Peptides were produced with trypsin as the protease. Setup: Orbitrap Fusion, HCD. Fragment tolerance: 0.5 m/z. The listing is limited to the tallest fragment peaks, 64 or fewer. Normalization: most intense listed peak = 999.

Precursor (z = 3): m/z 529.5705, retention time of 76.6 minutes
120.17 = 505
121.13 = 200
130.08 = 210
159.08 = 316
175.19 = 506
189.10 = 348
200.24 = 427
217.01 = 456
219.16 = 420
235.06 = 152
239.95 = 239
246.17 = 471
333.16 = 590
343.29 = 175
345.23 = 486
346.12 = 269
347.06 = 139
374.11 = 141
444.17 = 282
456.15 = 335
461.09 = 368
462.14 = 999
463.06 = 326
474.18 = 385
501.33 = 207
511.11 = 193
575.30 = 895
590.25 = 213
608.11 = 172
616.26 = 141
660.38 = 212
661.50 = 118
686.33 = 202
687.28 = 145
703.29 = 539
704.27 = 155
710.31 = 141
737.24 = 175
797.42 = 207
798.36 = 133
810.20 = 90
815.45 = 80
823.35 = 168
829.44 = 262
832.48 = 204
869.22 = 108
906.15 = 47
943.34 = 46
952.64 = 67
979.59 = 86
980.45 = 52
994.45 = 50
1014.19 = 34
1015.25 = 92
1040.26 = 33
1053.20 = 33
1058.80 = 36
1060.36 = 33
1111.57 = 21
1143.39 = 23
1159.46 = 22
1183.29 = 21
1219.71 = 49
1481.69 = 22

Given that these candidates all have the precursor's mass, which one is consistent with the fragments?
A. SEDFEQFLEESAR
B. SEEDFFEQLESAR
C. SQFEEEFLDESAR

Candidate B: SEEDFFEQLESAR.

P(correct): 99%
Matched peaks: [(120.17, "imm(F)"), (175.19, "y1"), (189.10, "a2"), (217.01, "b2"), (246.17, "y2"), (333.16, "y3"), (343.29, "y6-H2O++"), (444.17, "y4-H2O"), (461.09, "b4"), (462.14, "y4"), (463.06, "y4 isotope"), (575.30, "y5"), (590.25, "b5-H2O"), (608.11, "b5"), (703.29, "y6"), (704.27, "y6 isotope"), (737.24, "b6-H2O"), (832.48, "y7"), (979.59, "y8"), (980.45, "y8 isotope"), (994.45, "b8-H2O"), (1481.69, "y12-H2O")]